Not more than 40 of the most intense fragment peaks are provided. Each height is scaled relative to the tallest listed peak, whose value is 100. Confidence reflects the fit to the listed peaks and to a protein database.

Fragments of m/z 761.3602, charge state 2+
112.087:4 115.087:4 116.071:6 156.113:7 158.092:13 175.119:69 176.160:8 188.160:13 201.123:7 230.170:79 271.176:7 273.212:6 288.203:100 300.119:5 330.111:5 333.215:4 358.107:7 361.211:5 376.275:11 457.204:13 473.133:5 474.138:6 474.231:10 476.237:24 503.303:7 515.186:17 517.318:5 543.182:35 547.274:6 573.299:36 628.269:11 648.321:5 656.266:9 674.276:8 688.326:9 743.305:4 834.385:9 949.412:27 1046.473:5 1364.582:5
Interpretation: [+229.1629]-MDATAN[+0.9840]DVPSDR [confident, 98%]
Molecular formula: C58[13C]4H101N16[15N]O25S
Calculated monoisotopic mass: 1520.6980 Da
Precursor error: +5.2 ppm
Intensity explained: 53%
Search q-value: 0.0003
Protein match: Protein disulfide-isomerase A4 (PDIA4, P13667)
Observed mass: 1520.706 Da
Stretches of unproven order: A5-N6, P9-D11
Peaks accounted for: 112.09: immonium R-NH3; 158.09: y1-NH3; 175.12: y1; 230.17: intact tag; 300.12: internal PSD; 333.22: a1; 361.21: b1; 457.20: y4-NH3; 474.23: y4; 476.24: b2; 547.27: b3; 573.30: y5; 648.32: b4; 688.33: y6; 834.39: b6; 949.41: b7; 1046.47: y10

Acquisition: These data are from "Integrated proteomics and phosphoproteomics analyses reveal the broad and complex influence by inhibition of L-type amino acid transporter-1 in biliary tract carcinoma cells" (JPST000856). The sample was prepared from Homo sapiens. Conditions of this sample: strain: KKU-213; material: biliary tract cancer cells; extract: whole proteome. Digested with trypsin. Instrument used: Q Exactive.